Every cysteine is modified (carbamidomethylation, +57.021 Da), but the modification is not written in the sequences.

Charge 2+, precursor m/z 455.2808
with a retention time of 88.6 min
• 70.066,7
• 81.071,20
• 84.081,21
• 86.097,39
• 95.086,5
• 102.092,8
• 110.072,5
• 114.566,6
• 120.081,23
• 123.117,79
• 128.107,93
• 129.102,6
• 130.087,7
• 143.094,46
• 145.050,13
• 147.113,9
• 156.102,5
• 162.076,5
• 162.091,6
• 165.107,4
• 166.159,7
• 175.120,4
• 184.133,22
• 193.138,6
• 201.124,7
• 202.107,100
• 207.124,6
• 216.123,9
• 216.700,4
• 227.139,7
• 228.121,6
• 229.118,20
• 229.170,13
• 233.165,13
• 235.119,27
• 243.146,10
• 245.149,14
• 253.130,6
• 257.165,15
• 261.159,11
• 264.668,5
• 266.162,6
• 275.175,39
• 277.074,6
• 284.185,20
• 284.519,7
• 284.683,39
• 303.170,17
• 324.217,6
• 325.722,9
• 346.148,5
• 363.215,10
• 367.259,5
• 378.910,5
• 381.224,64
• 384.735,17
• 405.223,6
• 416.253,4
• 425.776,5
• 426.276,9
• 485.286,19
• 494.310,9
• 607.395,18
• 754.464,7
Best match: (ac)-LFLLPHK, 85%
Calculated monoisotopic mass: 908.5484 Da | Precursor error: -1.5 ppm | Protein: FACT complex subunit SSRP1 (Ssrp1, Q08943) | Taxon: Mus musculus | Neutral mass: 908.547 Da | Order taken from the database: P5-H6
Marked peaks: 70.066 [immonium P], 84.081 [immonium K-NH3], 86.097 [immonium L/I], 110.072 [immonium H], 120.081 [immonium F], 128.107 [a1], 129.102 [y1-H2O], 130.087 [y1-NH3], 147.113 [y1], 156.102 [b1], 266.162 [y2-H2O], 275.175 [a2], 303.170 [b2], 363.215 [y3-H2O], 381.224 [y3], 416.253 [b3], 494.310 [y4], 607.395 [y5], 754.464 [y6]

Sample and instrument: Taxonomy: Mus musculus. Sample details: strain: C57BL/6; material: jejunum enterocytes. The protein sample was treated with trypsin for digestion. Fragmentation method: HCD.